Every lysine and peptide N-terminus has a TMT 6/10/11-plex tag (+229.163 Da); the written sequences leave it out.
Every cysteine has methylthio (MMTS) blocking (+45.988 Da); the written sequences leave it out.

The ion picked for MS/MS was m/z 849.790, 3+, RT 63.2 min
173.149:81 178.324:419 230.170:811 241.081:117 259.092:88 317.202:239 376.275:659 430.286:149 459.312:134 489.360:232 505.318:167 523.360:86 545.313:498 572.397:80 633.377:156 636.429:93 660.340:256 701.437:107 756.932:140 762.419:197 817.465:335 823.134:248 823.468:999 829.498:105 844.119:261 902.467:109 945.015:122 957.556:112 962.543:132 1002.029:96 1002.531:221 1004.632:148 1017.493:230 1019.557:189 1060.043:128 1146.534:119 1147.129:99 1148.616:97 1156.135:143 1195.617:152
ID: SIDDLEDELY[Phospho]AQKLK
Match probability: 99%
Calculated monoisotopic mass: 2546.3489 Da
Precursor neutral mass: 2546.348 Da
Order taken from the database: L5-E6, L9-Y10, A11-K13
Ions assigned:
230.170 → cleaved tag
317.202 → b1
376.275 → y1
430.286 → b2
489.360 → y2
523.360 → y5++
545.313 → b3
660.340 → b4
756.932 → y8-H2O++
844.119 → parent-NH3+++
902.467 → b6
1002.029 → y12++
1002.531 → y12++ M+1
1017.493 → b7
1146.534 → b8

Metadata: The sample analysed here came from Mus musculus. The sample: strain: C57BL/6J; material: quadriceps muscle; extract: TiO2 phosphopeptide enrichment (acetyl-lysine flow-through); sex: female; mixed groups: young, aged, aged + Corylin, pooled reference. The proteins were cleaved with trypsin. Instrument = Orbitrap Fusion Lumos.